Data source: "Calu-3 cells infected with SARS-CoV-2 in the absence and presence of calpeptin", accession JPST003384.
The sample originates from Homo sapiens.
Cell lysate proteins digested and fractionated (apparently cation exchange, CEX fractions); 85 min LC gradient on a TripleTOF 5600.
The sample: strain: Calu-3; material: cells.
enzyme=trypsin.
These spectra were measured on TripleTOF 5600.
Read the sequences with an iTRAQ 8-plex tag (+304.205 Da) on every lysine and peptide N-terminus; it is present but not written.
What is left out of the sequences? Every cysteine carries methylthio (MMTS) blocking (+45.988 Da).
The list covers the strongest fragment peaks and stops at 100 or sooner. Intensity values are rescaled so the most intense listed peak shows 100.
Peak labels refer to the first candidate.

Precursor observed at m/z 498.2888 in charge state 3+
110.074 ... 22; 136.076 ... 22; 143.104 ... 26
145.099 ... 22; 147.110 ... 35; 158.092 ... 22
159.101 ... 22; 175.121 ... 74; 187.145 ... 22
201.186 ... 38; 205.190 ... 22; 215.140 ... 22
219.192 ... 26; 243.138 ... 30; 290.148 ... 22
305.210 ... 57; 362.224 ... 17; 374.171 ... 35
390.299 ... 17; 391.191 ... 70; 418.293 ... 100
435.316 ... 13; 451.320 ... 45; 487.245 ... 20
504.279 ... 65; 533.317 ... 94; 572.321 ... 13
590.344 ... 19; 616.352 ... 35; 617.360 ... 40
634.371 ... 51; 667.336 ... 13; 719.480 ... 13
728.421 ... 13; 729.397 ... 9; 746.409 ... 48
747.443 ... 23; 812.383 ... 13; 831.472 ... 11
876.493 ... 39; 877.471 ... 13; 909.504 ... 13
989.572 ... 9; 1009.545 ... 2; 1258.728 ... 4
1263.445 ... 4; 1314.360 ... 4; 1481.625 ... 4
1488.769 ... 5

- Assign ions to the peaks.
  175.121 is y1 +R, 290.148 is y2 +D, 391.191 is y3 +T, 504.279 is y4 +I, 617.360 is y5 +I, 746.409 is y6 +E, 418.293 is b1 +I, 533.317 is b2 +D, 634.371 is b3 +T, 747.443 is b4 +I, 876.493 is b5 +E, 989.572 is b6 +I, 158.092 is y1-NH3, 374.171 is y3-NH3, 487.245 is y4-NH3, 616.352 is b3-H2O, 390.299 is a1, 187.145 is int TI-CO, 215.140 is int TI, 305.210 is cleaved tag

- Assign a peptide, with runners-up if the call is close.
  IDTIEIITDR
Confidence: very strong

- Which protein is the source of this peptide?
  Heterogeneous nuclear ribonucleoproteins A2/B1 (HNRNPA2B1, P22626), residues 138 to 147.

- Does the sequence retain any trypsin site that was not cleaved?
  Zero missed sites.

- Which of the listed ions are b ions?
  b1, b2, b3, b4, b5 and b6.

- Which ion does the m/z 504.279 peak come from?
  The peak at m/z 504.279 comes from y4, that is, the last 4 residues (ITDR), charge 1+.